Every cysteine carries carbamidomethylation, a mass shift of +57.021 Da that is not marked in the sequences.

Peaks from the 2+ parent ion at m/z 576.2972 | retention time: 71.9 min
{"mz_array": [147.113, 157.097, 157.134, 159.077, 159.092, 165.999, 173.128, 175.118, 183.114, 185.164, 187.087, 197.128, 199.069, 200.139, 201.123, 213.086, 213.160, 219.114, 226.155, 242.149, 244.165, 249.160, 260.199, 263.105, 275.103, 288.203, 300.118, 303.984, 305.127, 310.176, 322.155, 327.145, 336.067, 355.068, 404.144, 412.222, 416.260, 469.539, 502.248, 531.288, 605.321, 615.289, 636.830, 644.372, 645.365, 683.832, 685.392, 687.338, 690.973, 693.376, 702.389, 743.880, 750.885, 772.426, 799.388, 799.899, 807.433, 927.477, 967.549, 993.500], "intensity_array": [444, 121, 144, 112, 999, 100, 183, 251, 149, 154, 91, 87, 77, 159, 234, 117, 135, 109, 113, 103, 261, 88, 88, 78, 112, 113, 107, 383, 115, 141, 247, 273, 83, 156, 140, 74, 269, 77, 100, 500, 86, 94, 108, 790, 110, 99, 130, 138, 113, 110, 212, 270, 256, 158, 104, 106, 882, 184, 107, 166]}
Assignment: GTWYLDQIR
Conf.: 0.99
Alternative assignments: none
PTMs: none
Elemental formula: C53H78N14O15
Calculated monoisotopic mass: 1150.5771 Da
Matched intensity: 36%
Backbone bonds with an ion: 7 of 8
From protein: Arylamine N-acetyltransferase 1 (NAT1, Q1JPA6)
Location: 157-165
Observed mass: 1150.580 Da
Assigned peaks: 159.077 is b2; 159.092 is immonium W; 175.118 is y1; 288.203 is y2; 327.145 is b3-H2O; 416.260 is y3; 531.288 is y4; 644.372 is y5; 807.433 is y6

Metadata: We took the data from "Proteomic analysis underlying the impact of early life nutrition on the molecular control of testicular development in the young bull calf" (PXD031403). Origin (species): Bos taurus. Conditions of this sample: material: testes parenchyma. Proteolysis was carried out with trypsin. Mass spectrometer: Q Exactive. Fragmentation method: HCD.